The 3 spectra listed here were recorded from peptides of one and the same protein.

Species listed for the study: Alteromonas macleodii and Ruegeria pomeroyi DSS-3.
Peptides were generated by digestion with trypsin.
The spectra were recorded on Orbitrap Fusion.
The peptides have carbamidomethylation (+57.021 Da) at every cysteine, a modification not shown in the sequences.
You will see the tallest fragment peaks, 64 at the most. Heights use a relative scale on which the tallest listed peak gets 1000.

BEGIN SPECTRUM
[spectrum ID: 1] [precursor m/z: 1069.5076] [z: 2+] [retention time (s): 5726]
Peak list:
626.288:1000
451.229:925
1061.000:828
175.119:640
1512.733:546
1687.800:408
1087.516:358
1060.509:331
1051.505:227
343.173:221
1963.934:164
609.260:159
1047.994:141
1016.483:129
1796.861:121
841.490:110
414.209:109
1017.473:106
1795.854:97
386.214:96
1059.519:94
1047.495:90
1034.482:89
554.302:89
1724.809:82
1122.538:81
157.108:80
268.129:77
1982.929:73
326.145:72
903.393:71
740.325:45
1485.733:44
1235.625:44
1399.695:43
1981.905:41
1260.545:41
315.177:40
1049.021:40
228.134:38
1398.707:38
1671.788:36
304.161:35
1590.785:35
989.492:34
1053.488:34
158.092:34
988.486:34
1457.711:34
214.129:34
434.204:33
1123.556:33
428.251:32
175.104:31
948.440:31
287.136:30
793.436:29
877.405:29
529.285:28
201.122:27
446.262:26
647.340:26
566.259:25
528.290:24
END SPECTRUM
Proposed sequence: RGEAPDNYLAPTSLSDFER (0.99)
Ions assigned:
* 175.119 = y1
* 304.161 = y2
* 451.229 = y3
* 566.259 = y4
* 1051.505 = y9
* 1122.538 = y10
* 1235.625 = y11
* 1512.733 = y13
* 1724.809 = y15
* 1795.854 = y16
* 1981.905 = y18
* 214.129 = b2
* 343.173 = b3
* 414.209 = b4
* 626.288 = b6
* 740.325 = b7
* 903.393 = b8
* 1016.483 = b9
* 1087.516 = b10
* 1485.733 = b14
* 1687.800 = b16
* 157.108 = y1-H2O
* 158.092 = y1-NH3
* 287.136 = y2-NH3
* 434.204 = y3-NH3
* 1034.482 = y9-NH3
* 326.145 = b3-NH3
* 609.260 = b6-NH3
* 315.177 = a3
* 386.214 = a4
* 988.486 = a9
* 1059.519 = a10
* 1060.509 = parent-H2O^2
* 1061.000 = parent-NH3^2
* 201.122 = int. SL
* 989.492 = a9+i
* 1796.861 = y16+i

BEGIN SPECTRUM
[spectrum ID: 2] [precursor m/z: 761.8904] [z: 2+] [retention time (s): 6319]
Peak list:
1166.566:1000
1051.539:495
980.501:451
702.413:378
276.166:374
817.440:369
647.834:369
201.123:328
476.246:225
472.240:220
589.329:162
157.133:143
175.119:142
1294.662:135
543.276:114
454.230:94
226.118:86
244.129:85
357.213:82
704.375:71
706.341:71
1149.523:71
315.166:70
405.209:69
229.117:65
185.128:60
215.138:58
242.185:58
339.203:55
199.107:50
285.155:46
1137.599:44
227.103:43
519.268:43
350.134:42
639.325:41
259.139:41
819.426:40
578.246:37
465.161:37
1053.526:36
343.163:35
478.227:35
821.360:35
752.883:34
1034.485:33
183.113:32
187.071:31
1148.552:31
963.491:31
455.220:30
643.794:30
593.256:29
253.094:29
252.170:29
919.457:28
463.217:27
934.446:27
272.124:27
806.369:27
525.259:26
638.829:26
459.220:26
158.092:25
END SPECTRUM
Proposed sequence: DLKDAYDLIAETR (0.99)
Ions assigned:
* 175.119 = y1
* 276.166 = y2
* 405.209 = y3
* 476.246 = y4
* 589.329 = y5
* 702.413 = y6
* 817.440 = y7
* 980.501 = y8
* 1051.539 = y9
* 1166.566 = y10
* 1294.662 = y11
* 647.834 = y11^2
* 704.375 = y12^2
* 229.117 = b2
* 357.213 = b3
* 472.240 = b4
* 543.276 = b5
* 706.341 = b6
* 821.360 = b7
* 934.446 = b8
* 158.092 = y1-NH3
* 259.139 = y2-NH3
* 459.220 = y4-NH3
* 1148.552 = y10-H2O
* 638.829 = y11-H2O^2
* 639.325 = y11-NH3^2
* 339.203 = b3-H2O
* 454.230 = b4-H2O
* 201.123 = a2
* 752.883 = parent-H2O^2
* 157.133 = int. IA-CO
* 185.128 = int. IA
* 187.071 = int. DA
* 242.185 = int. LK
* 244.129 = int. KD
* 315.166 = int. KDA
* 350.134 = int. DAY
* 463.217 = int. AYDL
* 465.161 = int. DAYD
* 478.227 = int. KDAY

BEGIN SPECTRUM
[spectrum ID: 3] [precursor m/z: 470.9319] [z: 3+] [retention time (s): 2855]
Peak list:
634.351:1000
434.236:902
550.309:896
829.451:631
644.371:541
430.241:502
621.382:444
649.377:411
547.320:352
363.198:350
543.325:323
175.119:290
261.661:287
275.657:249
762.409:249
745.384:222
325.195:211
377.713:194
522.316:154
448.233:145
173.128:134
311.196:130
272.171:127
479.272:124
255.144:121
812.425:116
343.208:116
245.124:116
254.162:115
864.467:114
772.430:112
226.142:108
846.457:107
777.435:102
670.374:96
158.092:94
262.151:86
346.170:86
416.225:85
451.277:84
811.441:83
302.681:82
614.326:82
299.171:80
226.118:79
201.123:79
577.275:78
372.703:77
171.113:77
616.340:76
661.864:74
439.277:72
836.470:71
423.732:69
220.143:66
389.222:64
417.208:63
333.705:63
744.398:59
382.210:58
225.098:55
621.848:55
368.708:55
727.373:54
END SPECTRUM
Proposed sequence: APRPQVQSLATSR (0.99)
Ions assigned:
* 175.119 = y1
* 262.151 = y2
* 363.198 = y3
* 434.236 = y4
* 547.320 = y5
* 634.351 = y6
* 762.409 = y7
* 621.848 = y11^2
* 670.374 = y12^2
* 325.195 = b3
* 550.309 = b5
* 275.657 = b5^2
* 649.377 = b6
* 777.435 = b7
* 389.222 = b7^2
* 864.467 = b8
* 158.092 = y1-NH3
* 245.124 = y2-NH3
* 346.170 = y3-NH3
* 416.225 = y4-H2O
* 417.208 = y4-NH3
* 616.340 = y6-H2O
* 744.398 = y7-H2O
* 745.384 = y7-NH3
* 372.703 = y7-H2O^2
* 661.864 = y12-NH3^2
* 846.457 = b8-H2O
* 423.732 = b8-H2O^2
* 522.316 = a5
* 621.382 = a6
* 836.470 = a8
* 173.128 = int. SL-CO
* 201.123 = int. SL
* 226.118 = int. PQ
* 254.162 = int. PR
* 479.272 = int. PRPQ

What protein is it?
Nucleotidyltransferase/CBS/cyclic nucleotide-binding domain protein (SPO1809, Q5LSF9, Ruegeria pomeroyi).

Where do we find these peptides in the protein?
APRPQVQSLATSR (131-143), DLKDAYDLIAETR (542-554), RGEAPDNYLAPTSLSDFER (564-582).

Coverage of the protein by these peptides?
Residues covered: 45; residues in the protein: 607; coverage: 7%.